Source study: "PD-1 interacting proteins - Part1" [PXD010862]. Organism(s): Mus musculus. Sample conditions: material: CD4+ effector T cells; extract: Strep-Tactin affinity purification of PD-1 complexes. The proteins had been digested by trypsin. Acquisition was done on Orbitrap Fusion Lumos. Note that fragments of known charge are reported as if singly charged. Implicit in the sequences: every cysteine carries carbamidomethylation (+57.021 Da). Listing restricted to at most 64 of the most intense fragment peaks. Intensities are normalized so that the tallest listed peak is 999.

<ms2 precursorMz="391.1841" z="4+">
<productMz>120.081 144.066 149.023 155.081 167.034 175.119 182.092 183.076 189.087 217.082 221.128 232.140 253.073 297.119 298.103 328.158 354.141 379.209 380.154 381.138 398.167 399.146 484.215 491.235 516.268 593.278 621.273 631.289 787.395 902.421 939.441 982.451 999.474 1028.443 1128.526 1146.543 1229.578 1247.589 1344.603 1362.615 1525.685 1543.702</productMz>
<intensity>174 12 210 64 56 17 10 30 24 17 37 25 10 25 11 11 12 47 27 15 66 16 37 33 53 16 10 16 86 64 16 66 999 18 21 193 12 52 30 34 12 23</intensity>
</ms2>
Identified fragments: 120.081 -> F immonium, 175.119 -> y1, 182.092 -> b2-H2O, 183.076 -> b2-NH3, 189.087 -> int(DT-CO), 217.082 -> int(DT), 232.140 -> y2, 297.119 -> b3-H2O, 298.103 -> b3-NH3, 379.209 -> y3, 398.167 -> b4-H2O, 399.146 -> b4-NH3, 484.215 -> int(PDRD), 491.235 -> y8-H2O++, 516.268 -> y4, 621.273 -> int(PDRDH), 631.289 -> y5, 787.395 -> y6, 902.421 -> y7, 982.451 -> y8-NH3, 999.474 -> y8, 1028.443 -> b9-H2O, 1128.526 -> y9-H2O, 1146.543 -> y9, 1229.578 -> y10-H2O, 1247.589 -> y10, 1344.603 -> y11-H2O, 1362.615 -> y11
Leading candidate: QADTFPDRDHFGR
Conf.: confident, 99%
Modified residues: none; Formula: C67H96N22O22; Cleavages seen: 11 of 12; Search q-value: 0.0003; Protein: Methylcrotonoyl-CoA carboxylase beta chain, mitochondrial (Mccc2, Q3ULD5); Neutral mass: 1560.707 Da; Residues whose order the peaks leave open: Q1-A2